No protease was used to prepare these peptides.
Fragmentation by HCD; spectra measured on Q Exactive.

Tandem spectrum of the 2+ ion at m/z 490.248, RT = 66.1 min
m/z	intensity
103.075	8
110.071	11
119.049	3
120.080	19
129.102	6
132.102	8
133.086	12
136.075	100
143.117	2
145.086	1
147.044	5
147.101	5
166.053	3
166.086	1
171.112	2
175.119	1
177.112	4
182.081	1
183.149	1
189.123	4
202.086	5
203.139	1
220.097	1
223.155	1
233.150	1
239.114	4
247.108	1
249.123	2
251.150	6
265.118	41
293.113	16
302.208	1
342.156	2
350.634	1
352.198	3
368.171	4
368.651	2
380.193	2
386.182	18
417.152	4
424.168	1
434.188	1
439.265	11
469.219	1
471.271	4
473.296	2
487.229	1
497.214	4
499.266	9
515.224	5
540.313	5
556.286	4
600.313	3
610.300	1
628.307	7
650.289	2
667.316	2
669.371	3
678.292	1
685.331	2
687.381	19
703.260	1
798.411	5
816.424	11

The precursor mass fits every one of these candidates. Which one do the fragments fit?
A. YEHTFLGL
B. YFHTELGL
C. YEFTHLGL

C, which is YEFTHLGL. Matched b and y ion counts: 7 for A, 5 for B and 9 for C.

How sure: confident
Marked peaks:
- imm(H), 110.07
- imm(F), 120.08
- y1+, 132.10
- imm(Y), 136.08
- y2-H2O+, 171.11
- y2+, 189.12
- int. HL-CO, 223.16
- int. TH, 239.11
- int. FT, 249.12
- int. HL, 251.15
- a2+, 265.12
- b2+, 293.11
- y3+, 302.21
- int. THL, 352.20
- int. FTH-H2O, 368.17
- int. FTH, 386.18
- y4+, 439.27
- int. FTHL, 499.27
- int. EFTH, 515.22
- y5+, 540.31
- a5+, 650.29
- y6-H2O+, 669.37
- b5+, 678.29
- y6+, 687.38
- y7-H2O+, 798.41
- y7+, 816.42